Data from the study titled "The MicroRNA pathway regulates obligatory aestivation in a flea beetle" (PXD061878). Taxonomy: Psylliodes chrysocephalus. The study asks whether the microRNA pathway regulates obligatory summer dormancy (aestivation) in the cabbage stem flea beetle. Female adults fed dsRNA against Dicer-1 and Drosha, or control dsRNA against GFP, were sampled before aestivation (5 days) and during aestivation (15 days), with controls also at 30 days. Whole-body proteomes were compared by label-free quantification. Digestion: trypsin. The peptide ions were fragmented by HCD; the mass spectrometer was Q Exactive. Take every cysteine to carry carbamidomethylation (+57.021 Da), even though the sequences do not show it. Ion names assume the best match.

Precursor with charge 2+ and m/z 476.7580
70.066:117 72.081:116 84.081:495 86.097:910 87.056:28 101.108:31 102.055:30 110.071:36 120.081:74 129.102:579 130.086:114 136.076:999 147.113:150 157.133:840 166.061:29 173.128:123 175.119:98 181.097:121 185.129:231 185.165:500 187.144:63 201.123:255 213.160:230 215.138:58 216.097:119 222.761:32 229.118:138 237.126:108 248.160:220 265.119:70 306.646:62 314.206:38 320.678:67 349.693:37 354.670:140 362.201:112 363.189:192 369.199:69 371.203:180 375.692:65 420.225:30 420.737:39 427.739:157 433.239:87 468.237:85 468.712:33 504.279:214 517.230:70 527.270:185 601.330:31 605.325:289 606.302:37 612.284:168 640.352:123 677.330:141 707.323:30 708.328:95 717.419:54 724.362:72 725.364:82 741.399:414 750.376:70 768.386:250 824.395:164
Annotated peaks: 147.113 = y1, 248.160 = y2, 362.201 = y3, 433.239 = y4, 504.279 = y5, 605.325 = y6, 768.386 = y7, 185.129 = b2, 129.102 = y1-H2O, 130.086 = y1-NH3, 750.376 = y7-H2O, 375.692 = y7-H2O++, 157.133 = a2, 216.097 = NT internal, 265.119 = YT internal, 84.081 = K-NH3 immonium, 86.097 = L/I immonium, 87.056 = N immonium, 101.108 = K immonium, 136.076 = Y immonium
Likeliest peptide: ALYTAANTK (confidence 99%)
Chemical formula: C42H69N11O14 | Precursor mass error: -1.2 ppm | Backbone bonds with an ion: 7 of 8 | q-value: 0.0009 | Source protein: transketolase (PSYICH_LOCUS4261, A0A9P0CRY4) | Position in protein: 227-235 | Neutral mass: 951.501 Da | Stretches of unproven order: A1-L2
Probable second peptide in the scan: LVTLTNHR (2+), giving 175.119 = y1, 213.160 = b2, 314.206 = b3, 527.270 = y4, 640.352 = y5, 741.399 = y6